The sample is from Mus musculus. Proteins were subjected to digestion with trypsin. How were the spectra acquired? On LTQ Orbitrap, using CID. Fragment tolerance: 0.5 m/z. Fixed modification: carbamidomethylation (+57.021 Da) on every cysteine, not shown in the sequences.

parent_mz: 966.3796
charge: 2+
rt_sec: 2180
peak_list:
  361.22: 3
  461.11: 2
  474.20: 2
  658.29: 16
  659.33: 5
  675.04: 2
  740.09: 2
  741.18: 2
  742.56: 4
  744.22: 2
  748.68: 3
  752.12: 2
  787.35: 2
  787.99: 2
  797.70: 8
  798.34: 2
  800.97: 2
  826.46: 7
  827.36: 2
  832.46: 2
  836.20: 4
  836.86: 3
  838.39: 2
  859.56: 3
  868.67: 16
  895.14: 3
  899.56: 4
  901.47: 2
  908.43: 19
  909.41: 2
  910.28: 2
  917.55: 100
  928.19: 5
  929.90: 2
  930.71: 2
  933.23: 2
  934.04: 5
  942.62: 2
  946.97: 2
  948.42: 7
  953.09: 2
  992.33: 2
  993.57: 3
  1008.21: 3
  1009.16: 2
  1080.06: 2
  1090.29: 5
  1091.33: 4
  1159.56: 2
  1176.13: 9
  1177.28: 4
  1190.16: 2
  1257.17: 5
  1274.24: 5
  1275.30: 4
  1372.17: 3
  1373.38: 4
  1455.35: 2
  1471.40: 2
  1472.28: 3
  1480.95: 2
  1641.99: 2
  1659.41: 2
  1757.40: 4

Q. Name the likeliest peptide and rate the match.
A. MEAEVDS[Phospho]PS[Phospho]PAPSLGER - 99%

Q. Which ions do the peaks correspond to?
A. y3 = 361.22, y4 = 474.20, y6 = 658.29, y8 = 826.46, y10 = 1090.29, y14++ = 800.97, y15++ = 836.20, b6 = 675.04, b11 = 1274.24, b16 = 1757.40, y9-H3PO4 = 895.14, y10-H3PO4 = 992.33, y11-H3PO4 = 1159.56, y13-H3PO4 = 1373.38, y15-H3PO4++ = 787.35, b7-H3PO4 = 744.22, b9-H3PO4 = 1008.21, b11-H3PO4 = 1176.13, b16-H3PO4 = 1659.41, precursor-H3PO4++ = 917.55, y6 M+1 = 659.33, y8 M+1 = 827.36, b9-H3PO4 M+1 = 1009.16, y10 M+1 = 1091.33, b11-H3PO4 M+1 = 1177.28, b11 M+1 = 1275.30

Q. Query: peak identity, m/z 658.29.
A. You are looking at y6 at m/z 658.29, which corresponds to the last 6 residues (PSLGER), charge 1+.

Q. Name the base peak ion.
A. Identity of m/z 917.55: precursor-H3PO4++ - the whole peptide after loss of phosphoric acid.

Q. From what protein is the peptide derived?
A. Chromodomain helicase DNA binding protein 3 (Chd3, B1AR17), residues 1645 to 1661.